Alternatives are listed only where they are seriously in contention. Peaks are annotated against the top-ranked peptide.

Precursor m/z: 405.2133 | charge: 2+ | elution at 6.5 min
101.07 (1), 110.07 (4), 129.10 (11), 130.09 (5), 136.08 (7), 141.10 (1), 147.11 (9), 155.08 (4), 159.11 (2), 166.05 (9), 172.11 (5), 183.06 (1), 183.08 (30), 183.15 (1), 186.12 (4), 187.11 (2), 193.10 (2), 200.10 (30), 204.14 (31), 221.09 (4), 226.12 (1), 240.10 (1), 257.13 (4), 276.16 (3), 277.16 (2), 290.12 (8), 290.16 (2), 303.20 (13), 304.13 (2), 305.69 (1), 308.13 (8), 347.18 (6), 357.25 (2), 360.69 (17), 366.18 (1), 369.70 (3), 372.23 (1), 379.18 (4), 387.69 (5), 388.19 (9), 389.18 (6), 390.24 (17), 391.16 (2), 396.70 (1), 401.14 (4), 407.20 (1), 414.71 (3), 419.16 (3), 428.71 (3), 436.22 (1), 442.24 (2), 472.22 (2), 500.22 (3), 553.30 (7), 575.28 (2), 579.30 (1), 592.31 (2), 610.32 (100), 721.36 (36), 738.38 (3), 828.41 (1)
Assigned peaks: 147.11 = y1; 204.14 = y2; 303.20 = y3; 390.24 = y4; 553.30 = y5; 277.16 = y5(2+); 610.32 = y6; 738.38 = y7; 369.70 = y7(2+); 200.10 = b2; 257.13 = b3; 129.10 = y1-H2O; 130.09 = y1-NH3; 186.12 = y2-H2O; 187.11 = y2-NH3; 372.23 = y4-H2O; 592.31 = y6-H2O; 721.36 = y7-NH3; 360.69 = y7-H2O(2+); 183.08 = b2-NH3; 240.10 = b3-NH3; 172.11 = a2; 396.70 = precursor-NH3(2+); 193.10 = internal-GY-CO; 221.09 = internal-GY; 290.12 = internal-GYS-H2O; 308.13 = internal-GYS; 407.20 = internal-GYSV; 101.07 = imm. Q; 136.08 = imm. Y
Assignment: AQGYSVGK (very strong)
Modified residues: none
Molecular formula: C35H56N10O12
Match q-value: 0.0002
Protein: Phosphoglycerate kinase (pgk, A0A8S0WDY2)
Organism: Acididesulfobacillus acetoxydans
Observed mass: 808.412 Da
Order not fixed by the main ion series: none

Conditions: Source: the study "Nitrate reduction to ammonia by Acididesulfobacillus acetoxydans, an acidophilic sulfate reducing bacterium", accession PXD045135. This sample is of Acididesulfobacillus acetoxydans origin. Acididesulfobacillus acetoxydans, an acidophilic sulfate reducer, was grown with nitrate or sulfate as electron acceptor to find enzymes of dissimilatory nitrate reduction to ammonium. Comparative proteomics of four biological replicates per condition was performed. Experimental condition: strain: DSM 29876; material: cells; medium: anoxic basal medium with glycerol and yeast extract; time: mid-exponential phase; treatment: sulfate as electron acceptor (20 mM sulfate). The digestion used trypsin. Precursors were fragmented using HCD; instrument: Orbitrap Exploris 480.